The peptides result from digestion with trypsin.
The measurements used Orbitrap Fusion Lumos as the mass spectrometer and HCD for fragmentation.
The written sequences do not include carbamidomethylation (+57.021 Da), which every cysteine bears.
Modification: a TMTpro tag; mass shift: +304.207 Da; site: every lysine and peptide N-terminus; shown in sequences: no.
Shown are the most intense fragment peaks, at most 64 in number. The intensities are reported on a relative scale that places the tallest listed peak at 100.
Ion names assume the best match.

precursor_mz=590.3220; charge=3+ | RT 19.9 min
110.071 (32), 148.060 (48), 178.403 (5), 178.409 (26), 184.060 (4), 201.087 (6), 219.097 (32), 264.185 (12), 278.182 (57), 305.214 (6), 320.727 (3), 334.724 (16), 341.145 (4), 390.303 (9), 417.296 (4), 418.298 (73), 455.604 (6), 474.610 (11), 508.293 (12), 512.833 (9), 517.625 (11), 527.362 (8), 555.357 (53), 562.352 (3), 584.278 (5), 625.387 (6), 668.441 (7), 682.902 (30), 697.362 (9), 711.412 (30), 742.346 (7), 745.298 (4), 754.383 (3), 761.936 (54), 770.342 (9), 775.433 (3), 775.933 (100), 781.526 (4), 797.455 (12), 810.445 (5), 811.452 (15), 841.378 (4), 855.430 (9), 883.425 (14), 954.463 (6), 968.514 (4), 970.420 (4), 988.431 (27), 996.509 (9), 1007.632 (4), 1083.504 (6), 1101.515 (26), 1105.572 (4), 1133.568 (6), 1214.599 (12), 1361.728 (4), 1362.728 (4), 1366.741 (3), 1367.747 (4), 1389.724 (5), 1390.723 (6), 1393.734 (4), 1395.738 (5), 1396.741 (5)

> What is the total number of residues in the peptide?
A total of 13 residues.

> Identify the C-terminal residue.
It is glutamate (E).

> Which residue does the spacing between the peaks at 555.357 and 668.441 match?
Spacing 113.084 -> leucine or isoleucine (L/I), residue mass 113.084.

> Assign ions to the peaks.
y1 = 148.060; y2 = 219.097; y7 = 745.298; y9 = 988.431; y10 = 1101.515; y11 = 1214.599; b1 = 418.298; b2 = 555.357; b2 2+ = 278.182; b3 = 668.441; b3 2+ = 334.724; b4 = 781.526; b6 2+ = 512.833; b8 2+ = 625.387; b9 2+ = 682.902; b10 2+ = 711.412; b11 2+ = 775.933; b12 2+ = 811.452; y2-H2O = 201.087; y9-H2O = 970.420; y10-H2O = 1083.504; b6-NH3 = 1007.632; a1 = 390.303; a2 = 527.362; int PQD = 341.145; imm H = 110.071; cleaved tag = 305.214

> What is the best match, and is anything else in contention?
LHLLSRPQDGEAE
Estimated confidence: near certain, 99%

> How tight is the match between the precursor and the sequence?
Compared with the calculated m/z (590.3219), the error amounts to +0.1 ppm.

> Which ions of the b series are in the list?
b1, b2, b3, b4, b6, b8, b9, b10, b11 and b12.